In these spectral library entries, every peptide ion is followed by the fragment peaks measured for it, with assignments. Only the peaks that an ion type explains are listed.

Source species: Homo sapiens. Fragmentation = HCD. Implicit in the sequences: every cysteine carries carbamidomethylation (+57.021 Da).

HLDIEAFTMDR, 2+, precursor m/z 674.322
110.071 100 immonium H
120.081 4 immonium F
158.092 3 y1-NH3
175.119 29 y1
201.123 3 LD-CO internal
223.155 77 a2
229.118 3 LD internal
251.150 71 b2
273.119 3 y2-NH3
348.166 16 b3-H2O
366.177 19 b3
404.160 2 y3-NH3
429.197 2 DIEA internal
451.266 3 a4
479.261 6 b4
522.234 4 y4
608.304 5 b5
665.316 8 precursor-H2O 2+
669.300 6 y5
679.343 3 b6
740.339 18 y6
826.413 2 b7
869.381 21 y7
982.466 23 y8
1080.471 3 y9-NH3
1097.493 79 y9
1173.526 2 b10
1210.577 32 y10
Assignment confidence: 0.99

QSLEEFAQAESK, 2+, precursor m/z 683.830
101.071 29 a1
102.055 27 immonium E
120.081 32 immonium F
129.102 29 y1-H2O
147.113 30 y1
188.103 24 a2
198.087 32 b2-H2O
216.098 50 b2
234.145 69 y2
243.134 36 LE internal
259.091 24 EE internal
311.169 24 b3-H2O
312.151 26 b3-NH3
434.225 57 y4
441.195 27 b4-NH3
562.285 31 y5
633.319 69 y6
674.821 100 precursor-H2O 2+
780.387 78 y7
1038.476 52 y9
1151.560 33 y10
Assignment confidence: 0.99

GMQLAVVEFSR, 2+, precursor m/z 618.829
120.082 11 immonium F
161.076 17 a2
175.121 10 y1
189.071 18 b2
214.157 6 QL-CO internal
242.152 8 QL internal
317.130 45 b3
409.222 15 y3
430.216 9 b4
501.253 7 b5
515.791 19 y9-H2O 2+
538.267 23 y4
637.335 58 y5
736.405 66 y6
807.442 100 y7
920.527 56 y8
1048.585 11 y9
Assignment confidence: 0.99

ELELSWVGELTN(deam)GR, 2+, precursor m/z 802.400
159.092 7 immonium W
175.119 6 y1
215.139 31 a2
225.123 19 b2-H2O
232.140 65 y2
243.134 30 b2
347.167 20 y3
354.166 23 b3-H2O
372.178 36 b3
448.215 8 y4
554.281 15 b5-H2O
561.303 6 y5
690.340 7 y6
747.363 100 y7
829.404 9 y8-NH3
846.430 76 y8
1032.508 56 y9
1119.545 66 y10
1232.634 33 y11
1361.666 21 y12
Assignment confidence: 0.99